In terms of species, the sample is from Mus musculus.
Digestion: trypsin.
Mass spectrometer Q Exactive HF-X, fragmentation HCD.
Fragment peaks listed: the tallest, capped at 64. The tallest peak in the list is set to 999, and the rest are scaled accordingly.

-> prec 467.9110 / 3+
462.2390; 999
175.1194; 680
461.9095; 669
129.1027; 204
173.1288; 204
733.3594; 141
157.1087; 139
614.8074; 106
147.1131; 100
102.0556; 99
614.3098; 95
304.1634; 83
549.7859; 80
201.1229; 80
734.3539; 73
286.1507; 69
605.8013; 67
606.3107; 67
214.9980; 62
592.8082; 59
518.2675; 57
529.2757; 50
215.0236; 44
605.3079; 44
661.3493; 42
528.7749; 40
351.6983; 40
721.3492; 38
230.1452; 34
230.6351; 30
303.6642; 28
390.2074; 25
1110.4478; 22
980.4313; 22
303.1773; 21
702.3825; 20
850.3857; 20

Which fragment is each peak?
175.1194 -> y1, 304.1634 -> y2, 230.6351 -> y3++, 702.3825 -> y5, 351.6983 -> y5++, 286.1507 -> b2, 549.7859 -> b8++, 614.3098 -> b9++, 157.1087 -> y1-H2O, 605.3079 -> b9-H2O++, 605.8013 -> b9-NH3++, 102.0556 -> a1, 461.9095 -> prec-H2O+++, 462.2390 -> prec-NH3+++, 614.8074 -> b9++ M+1

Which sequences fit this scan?
1. ERERELERER (confident)

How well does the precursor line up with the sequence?
Taking 467.9113 as the calculated m/z, the error equals -0.6 ppm.

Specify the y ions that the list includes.
y1, y2, y3 and y5.

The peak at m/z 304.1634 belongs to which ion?
Ion: y2. m/z: 304.1634. Corresponds to the last 2 residues (ER), charge 1+.